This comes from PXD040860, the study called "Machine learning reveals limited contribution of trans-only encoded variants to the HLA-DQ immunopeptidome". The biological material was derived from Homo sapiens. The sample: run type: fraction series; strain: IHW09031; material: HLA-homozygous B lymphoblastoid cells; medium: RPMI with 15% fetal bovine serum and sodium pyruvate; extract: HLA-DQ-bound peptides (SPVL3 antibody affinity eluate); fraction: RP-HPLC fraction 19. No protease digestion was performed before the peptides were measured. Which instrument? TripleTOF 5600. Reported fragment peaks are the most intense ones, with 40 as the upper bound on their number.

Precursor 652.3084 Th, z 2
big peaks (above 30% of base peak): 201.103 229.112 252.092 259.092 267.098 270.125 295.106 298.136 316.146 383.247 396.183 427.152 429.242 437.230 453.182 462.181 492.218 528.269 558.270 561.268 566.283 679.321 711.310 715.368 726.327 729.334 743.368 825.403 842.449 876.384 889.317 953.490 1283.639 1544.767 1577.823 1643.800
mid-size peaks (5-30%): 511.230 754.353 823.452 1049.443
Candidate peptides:
1. IDSIEANVENAE [firm, 99%]
Theoretical neutral mass: 1302.5939 Da
Precursor error: +6.4 ppm
Intensity explained: 40%
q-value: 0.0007
From protein: Syntaxin-7 (STX7, O15400)
Protein positions: 203-214
Measured neutral mass: 1302.602 Da
Order taken from the database: I1-D2, A6-N7, E9-E12
Assigned peaks:
229.112	b2+
298.136	b3-H2O+
316.146	b3+
429.242	b4+
462.181	y4+
558.270	b5+
561.268	y5+
715.368	a7+
726.327	b7-NH3+
729.334	y7-NH3+
743.368	b7+
825.403	b8-NH3+
842.449	b8+
953.490	b9-H2O+